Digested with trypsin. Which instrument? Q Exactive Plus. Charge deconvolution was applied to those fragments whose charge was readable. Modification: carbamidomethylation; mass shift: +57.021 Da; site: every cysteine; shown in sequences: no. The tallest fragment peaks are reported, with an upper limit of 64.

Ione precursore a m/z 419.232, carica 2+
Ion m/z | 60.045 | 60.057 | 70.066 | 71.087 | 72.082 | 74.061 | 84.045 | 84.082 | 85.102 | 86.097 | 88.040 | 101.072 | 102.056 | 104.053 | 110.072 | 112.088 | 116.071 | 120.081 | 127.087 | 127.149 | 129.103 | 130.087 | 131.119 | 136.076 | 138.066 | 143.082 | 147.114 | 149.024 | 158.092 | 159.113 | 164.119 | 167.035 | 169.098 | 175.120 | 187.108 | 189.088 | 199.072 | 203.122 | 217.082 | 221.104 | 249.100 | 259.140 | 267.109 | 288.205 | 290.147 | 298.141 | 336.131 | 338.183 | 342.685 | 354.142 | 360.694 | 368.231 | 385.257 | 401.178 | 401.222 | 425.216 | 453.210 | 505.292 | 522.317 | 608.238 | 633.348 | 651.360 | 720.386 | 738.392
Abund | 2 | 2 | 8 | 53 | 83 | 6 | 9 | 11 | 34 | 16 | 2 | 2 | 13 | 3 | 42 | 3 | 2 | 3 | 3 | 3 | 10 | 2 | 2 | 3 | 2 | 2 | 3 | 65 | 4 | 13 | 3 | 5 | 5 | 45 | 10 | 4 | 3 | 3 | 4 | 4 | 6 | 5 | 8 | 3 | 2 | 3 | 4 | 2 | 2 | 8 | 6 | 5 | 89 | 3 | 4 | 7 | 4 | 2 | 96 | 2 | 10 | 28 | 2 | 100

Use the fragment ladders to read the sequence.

The neutral mass of the precursor (m/z 419.232, 2+) is 836.449 Da.

y-ion ladder, read starting at the C-terminus, from H2O plus a proton (19.018):
y1 175.120: +156.102 = R
y2 288.205: +113.085 = L/I
y3 385.257: +97.052 = P
y4 522.317: +137.060 = H
y5 651.360: +129.043 = E
y6 738.392: +87.032 = S
From the end of the y ladder to the whole peptide (MH+): 99.06 = V

We read the b series from the N-terminus, starting from a proton (1.007):
b2 187.108: +186.101 = a gap that may be S + V (this step gives no order)
b4 453.210: +266.102 = a gap that may be E + H (this step gives no order)
Whole peptide (MH+, less water) minus the last b ion: 366.24 = an unread stretch

Sequence matched: VSEHPIR (theoretical mass 836.450 Da). Telling L from I takes more than these masses.

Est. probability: 0.99
Ions assigned:
y6	738.392
y4	522.317
y3	385.257
V immonium	72.082
y1	175.120
H immonium	110.072
y5	651.360
L/I immonium	86.097
a2	159.113
E immonium	102.056
y5-H2O	633.348
b2	187.108
E-H2O immonium	84.045
internal-EH	267.109
internal-SEH	354.142
P immonium	70.066
a4	425.216
internal-EH-H2O	249.100
y6-H2O++	360.694
b2-H2O	169.098
y3-NH3	368.231
b4	453.210
internal-SE	217.082
internal-SEH-H2O	336.131
y1-NH3	158.092
internal-SE-CO	189.088
b3-H2O	298.141
R-NH3 immonium	112.088
y2	288.205
internal-SE-H2O	199.072
S immonium	60.045
y6-H2O	720.386
y4-NH3	505.292